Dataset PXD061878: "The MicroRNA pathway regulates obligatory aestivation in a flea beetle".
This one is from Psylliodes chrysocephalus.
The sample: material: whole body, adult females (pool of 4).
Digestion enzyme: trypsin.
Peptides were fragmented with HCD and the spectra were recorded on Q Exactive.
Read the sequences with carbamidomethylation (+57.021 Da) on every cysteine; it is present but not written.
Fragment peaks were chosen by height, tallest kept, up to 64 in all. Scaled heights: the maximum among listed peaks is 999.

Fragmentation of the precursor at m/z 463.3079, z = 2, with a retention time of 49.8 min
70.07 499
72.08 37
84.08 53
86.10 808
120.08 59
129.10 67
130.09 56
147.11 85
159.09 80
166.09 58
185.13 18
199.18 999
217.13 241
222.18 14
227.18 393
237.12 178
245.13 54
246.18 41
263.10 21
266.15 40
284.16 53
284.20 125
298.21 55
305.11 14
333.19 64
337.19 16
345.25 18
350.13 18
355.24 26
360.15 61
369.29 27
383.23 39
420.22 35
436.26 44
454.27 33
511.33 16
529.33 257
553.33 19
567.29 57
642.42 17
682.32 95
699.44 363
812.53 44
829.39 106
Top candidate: LLGLPSVVK
Reliability: confident
Elemental formula: C44H80N10O11 | Calculated mass: 924.6008 Da | Precursor error: +0.5 ppm | Matched intensity: 74% | Backbone bonds with an ion: 7 of 8 | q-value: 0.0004 | Taxon: Psylliodes chrysocephalus
Explained peaks:
147.11  y1 +K
246.18  y2 +V
345.25  y3 +V
529.33  y5 +PS
642.42  y6 +L
699.44  y7 +G
812.53  y8 +L
227.18  b2 +LL
284.20  b3 +G
129.10  y1-18
130.09  y1-17
511.33  y5-18
199.18  a2
266.15  int(PSV-18)
284.16  int(PSV)
383.23  int(PSVV)
70.07  imm P
72.08  imm V
84.08  imm K-17
86.10  imm L/I